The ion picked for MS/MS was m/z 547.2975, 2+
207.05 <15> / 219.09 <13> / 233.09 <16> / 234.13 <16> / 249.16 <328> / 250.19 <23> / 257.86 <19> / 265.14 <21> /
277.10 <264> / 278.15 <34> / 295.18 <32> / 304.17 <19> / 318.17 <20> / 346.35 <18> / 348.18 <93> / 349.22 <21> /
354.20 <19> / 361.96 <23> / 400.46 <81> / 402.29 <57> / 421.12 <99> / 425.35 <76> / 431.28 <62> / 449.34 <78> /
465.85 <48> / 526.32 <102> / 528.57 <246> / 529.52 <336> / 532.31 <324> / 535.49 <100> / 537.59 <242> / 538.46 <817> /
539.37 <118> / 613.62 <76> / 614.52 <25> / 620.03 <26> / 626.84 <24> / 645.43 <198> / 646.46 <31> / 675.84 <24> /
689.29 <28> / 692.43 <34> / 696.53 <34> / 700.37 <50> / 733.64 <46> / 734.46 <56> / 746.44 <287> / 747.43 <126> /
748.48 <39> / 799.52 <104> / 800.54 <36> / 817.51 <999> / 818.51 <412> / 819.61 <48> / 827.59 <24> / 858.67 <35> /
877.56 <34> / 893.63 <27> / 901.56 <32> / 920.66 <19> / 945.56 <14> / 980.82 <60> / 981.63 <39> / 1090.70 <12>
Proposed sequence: LYATIDLER
Assignment confidence: secure, 99%
Competing matches: none found
Modifications: none
Elemental formula: C49H80N12O16
Theoretical neutral mass: 1092.5815 Da
Precursor mass error: -1.0 ppm
Explained intensity: 63%
Observed mass: 1092.580 Da
Annotation:
207.05 <15> <unassigned> / 219.09 <13> <unassigned> / 233.09 <16> <unassigned> / 234.13 <16> <unassigned> / 249.16 <328> <a2+> / 250.19 <23> <unassigned> / 257.86 <19> <unassigned> / 265.14 <21> <unassigned> /
277.10 <264> <b2+> / 278.15 <34> <unassigned> / 295.18 <32> <unassigned> / 304.17 <19> <y2+> / 318.17 <20> <unassigned> / 346.35 <18> <unassigned> / 348.18 <93> <b3+> / 349.22 <21> <unassigned> /
354.20 <19> <unassigned> / 361.96 <23> <unassigned> / 400.46 <81> <y7-H2O++> / 402.29 <57> <unassigned> / 421.12 <99> <unassigned> / 425.35 <76> <unassigned> / 431.28 <62> <b4-H2O+> / 449.34 <78> <b4+> /
465.85 <48> <unassigned> / 526.32 <102> <unassigned> / 528.57 <246> <unassigned> / 529.52 <336> <unassigned> / 532.31 <324> <y4+> / 535.49 <100> <unassigned> / 537.59 <242> <unassigned> / 538.46 <817> <precursor-H2O++> /
539.37 <118> <unassigned> / 613.62 <76> <unassigned> / 614.52 <25> <unassigned> / 620.03 <26> <unassigned> / 626.84 <24> <unassigned> / 645.43 <198> <y5+> / 646.46 <31> <y5+ M+1> / 675.84 <24> <unassigned> /
689.29 <28> <unassigned> / 692.43 <34> <unassigned> / 696.53 <34> <unassigned> / 700.37 <50> <unassigned> / 733.64 <46> <unassigned> / 734.46 <56> <unassigned> / 746.44 <287> <y6+> / 747.43 <126> <y6+ M+1> /
748.48 <39> <unassigned> / 799.52 <104> <y7-H2O+> / 800.54 <36> <unassigned> / 817.51 <999> <y7+> / 818.51 <412> <y7+ M+1> / 819.61 <48> <unassigned> / 827.59 <24> <unassigned> / 858.67 <35> <unassigned> /
877.56 <34> <unassigned> / 893.63 <27> <unassigned> / 901.56 <32> <b8-H2O+> / 920.66 <19> <unassigned> / 945.56 <14> <unassigned> / 980.82 <60> <unassigned> / 981.63 <39> <unassigned> / 1090.70 <12> <unassigned>

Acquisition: Sample: Populus tremula x Populus alba. Sample details: strain: INRA 717-1B4; material: leaf; extract: chitin bead affinity pull-down, SDS-PAGE gel slice in-gel tryptic digest. Digestion protease: trypsin. Mass spectrometer used: LTQ Orbitrap Velos. Fragment masses are of low resolution, good to about 0.5 m/z.